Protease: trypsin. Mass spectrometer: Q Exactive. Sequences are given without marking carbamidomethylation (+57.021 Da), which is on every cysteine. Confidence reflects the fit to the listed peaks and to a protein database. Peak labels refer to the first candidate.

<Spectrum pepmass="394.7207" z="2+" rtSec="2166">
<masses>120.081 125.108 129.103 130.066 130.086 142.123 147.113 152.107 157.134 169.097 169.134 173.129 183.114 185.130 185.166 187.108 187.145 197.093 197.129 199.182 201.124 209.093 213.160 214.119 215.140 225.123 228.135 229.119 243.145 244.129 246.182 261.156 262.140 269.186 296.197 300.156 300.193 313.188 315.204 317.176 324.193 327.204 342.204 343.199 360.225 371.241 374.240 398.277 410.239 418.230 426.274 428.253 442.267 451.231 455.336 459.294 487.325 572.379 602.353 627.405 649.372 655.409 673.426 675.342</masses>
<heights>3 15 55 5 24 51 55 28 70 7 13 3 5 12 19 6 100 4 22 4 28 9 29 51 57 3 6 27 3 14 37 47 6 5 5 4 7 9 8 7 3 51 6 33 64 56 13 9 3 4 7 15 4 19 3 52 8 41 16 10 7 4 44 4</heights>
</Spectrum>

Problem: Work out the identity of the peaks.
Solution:
- y1 +K, 147.113
- y2 +D, 262.140
- y4 +GV, 418.230
- y6 +AW, 675.342
- b2 +IA, 185.130
- y1-H2O, 129.103
- y1-NH3, 130.086
- y2-H2O, 244.129
- y3-H2O, 343.199
- a2, 157.134

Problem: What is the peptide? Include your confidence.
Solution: IAWGVDK
Match probability: 0.95

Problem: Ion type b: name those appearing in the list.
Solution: b2.

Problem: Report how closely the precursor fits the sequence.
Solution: A theoretical m/z of 394.7187 puts the error at +5.1 ppm.

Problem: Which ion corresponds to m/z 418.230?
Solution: The signal at m/z 418.230 corresponds to y4, namely the last 4 residues (GVDK), charge 1+.

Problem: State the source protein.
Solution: Lysine--tRNA ligase (lysS, A0AA87TFK7, Treponema medium), residues 350 to 356.